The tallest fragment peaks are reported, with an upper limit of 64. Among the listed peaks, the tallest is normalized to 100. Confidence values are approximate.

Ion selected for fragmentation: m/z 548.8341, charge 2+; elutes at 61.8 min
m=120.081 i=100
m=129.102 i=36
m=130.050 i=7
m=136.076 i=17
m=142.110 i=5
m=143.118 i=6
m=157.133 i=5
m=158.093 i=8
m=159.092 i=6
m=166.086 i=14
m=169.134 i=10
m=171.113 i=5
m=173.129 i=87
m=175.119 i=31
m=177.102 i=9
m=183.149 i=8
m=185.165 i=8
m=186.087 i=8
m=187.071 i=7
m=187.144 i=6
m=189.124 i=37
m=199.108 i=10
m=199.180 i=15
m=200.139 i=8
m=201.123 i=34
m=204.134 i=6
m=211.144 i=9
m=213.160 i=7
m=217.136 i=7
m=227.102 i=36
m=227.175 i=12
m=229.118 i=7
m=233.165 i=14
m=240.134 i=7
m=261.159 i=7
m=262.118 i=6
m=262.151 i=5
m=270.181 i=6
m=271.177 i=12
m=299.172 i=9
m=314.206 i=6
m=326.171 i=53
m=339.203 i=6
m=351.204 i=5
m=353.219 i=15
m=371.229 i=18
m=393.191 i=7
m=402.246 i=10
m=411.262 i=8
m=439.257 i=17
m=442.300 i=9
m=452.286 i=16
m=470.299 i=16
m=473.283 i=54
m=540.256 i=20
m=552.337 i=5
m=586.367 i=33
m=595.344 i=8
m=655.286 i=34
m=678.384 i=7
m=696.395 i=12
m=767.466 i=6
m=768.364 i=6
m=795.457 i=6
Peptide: TVLGVPEVLLG
How sure: 99%
Formula: C51H89N11O15
Calculated mass: 1095.6540 Da
Mass error: -0.3 ppm
Backbone bonds with an ion: 7 of 10
Protein: Trifunctional enzyme subunit alpha, mitochondrial (Hadha, Q8BMS1)
Position in protein: 167-177
Protein's organism: Mus musculus
Measured neutral mass: 1095.654 Da
Order not fixed by the main ion series: T1-V2, P6-E7, L10-G11
Ions assigned:
| m/z | ion |
|---|---|
| 189.124 | y2 |
| 201.123 | b2 |
| 314.206 | b3 |
| 371.229 | b4 |
| 470.299 | b5 |
| 696.395 | b7 |
| 795.457 | b8 |
| 171.113 | y2-H2O |
| 353.219 | b4-H2O |
| 452.286 | b5-H2O |
| 678.384 | b7-H2O |
| 173.129 | a2 |
| 442.300 | a5 |
| 767.466 | a8 |
| 270.181 | internal VLG |
| 326.171 | internal VPE |
| 439.257 | internal PEVL |
| 552.337 | internal PEVLL |

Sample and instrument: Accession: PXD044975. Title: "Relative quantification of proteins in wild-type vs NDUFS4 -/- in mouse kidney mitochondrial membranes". The sample derives from Mus musculus. Conditions of this sample: material: kidney mitochondrial membranes; genotype: Ndufs4 knockout (-/-); health: Leigh syndrome model; time: age 4-5 weeks. Digestion: trypsin. Spectra were recorded on Q Exactive HF using HCD fragmentation.